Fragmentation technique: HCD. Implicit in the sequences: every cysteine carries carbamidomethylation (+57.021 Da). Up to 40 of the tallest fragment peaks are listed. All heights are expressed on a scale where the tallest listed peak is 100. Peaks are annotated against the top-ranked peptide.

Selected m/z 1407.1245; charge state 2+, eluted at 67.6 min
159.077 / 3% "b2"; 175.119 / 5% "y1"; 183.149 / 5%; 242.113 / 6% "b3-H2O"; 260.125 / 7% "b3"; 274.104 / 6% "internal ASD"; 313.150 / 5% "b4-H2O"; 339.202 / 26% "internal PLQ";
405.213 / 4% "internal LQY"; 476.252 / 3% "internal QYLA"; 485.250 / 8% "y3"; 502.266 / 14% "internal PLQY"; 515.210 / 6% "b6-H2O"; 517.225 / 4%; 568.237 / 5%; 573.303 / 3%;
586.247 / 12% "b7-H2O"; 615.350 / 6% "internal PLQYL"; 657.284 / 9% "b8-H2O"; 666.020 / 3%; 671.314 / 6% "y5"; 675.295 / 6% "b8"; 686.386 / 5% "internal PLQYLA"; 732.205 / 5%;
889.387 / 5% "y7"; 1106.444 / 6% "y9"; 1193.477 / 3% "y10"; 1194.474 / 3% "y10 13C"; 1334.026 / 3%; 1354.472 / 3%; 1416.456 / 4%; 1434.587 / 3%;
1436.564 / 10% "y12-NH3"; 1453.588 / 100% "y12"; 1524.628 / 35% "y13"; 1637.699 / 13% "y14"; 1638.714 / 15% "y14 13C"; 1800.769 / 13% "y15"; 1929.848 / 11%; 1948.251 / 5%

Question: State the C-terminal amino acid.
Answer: Residue: arginine (R).

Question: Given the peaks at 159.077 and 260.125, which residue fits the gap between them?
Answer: The residue matching the gap of 101.048 is threonine (T), residue mass 101.048.

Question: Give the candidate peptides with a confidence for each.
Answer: SATASDAAPLQYLAPYSGCSMGEYFR
Confidence in the match: 90%

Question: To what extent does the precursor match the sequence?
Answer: The mass error is -4.6 ppm, as the calculated m/z is 1407.1309.

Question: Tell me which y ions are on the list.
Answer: y1, y3, y5, y7, y9, y10, y12, y13, y14 and y15.

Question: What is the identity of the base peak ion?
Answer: What appears at m/z 1453.588 is y12, namely the last 12 residues (PYSGCSMGEYFR), charge 1+.